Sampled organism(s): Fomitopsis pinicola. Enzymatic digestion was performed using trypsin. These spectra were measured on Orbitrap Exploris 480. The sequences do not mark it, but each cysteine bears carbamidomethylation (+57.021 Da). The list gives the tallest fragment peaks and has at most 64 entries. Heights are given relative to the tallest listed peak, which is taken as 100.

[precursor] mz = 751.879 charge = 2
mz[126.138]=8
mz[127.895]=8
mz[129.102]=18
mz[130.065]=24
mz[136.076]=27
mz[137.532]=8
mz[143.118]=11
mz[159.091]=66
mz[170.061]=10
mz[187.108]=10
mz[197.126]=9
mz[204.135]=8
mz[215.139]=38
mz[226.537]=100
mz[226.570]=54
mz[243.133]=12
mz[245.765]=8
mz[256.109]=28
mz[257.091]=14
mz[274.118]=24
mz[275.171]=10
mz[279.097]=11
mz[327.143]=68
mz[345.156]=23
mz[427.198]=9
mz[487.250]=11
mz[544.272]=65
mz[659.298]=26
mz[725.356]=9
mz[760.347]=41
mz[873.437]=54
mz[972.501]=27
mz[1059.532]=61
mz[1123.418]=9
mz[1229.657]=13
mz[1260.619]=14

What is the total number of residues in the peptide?
It has 15 residues.

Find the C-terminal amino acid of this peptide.
That is lysine (K).

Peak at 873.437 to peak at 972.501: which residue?
Subtraction gives 99.064, which matches the residue mass of valine (V) (99.068).

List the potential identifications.
WSAVSVITDGPDAGK
Chance of being right: 99%

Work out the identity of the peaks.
[(129.102, "y1-H2O"), (159.091, "immonium W"), (187.108, "y2-NH3"), (204.135, "y2"), (215.139, "internal IT"), (256.109, "b2-H2O"), (274.118, "b2"), (275.171, "y3"), (327.143, "b3-H2O"), (345.156, "b3"), (487.250, "y5"), (544.272, "y6"), (659.298, "y7"), (760.347, "y8"), (873.437, "y9"), (972.501, "y10"), (1059.532, "y11")]

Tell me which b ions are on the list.
b2 and b3.

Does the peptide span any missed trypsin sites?
The peptide contains none.

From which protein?
Coenzyme Q-binding protein COQ10 START domain-containing protein (FOMPIDRAFT_1129080, S8F608, Fomitopsis schrenkii), residues 152 to 166.

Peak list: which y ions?
y2, y3, y5, y6, y7, y8, y9, y10 and y11.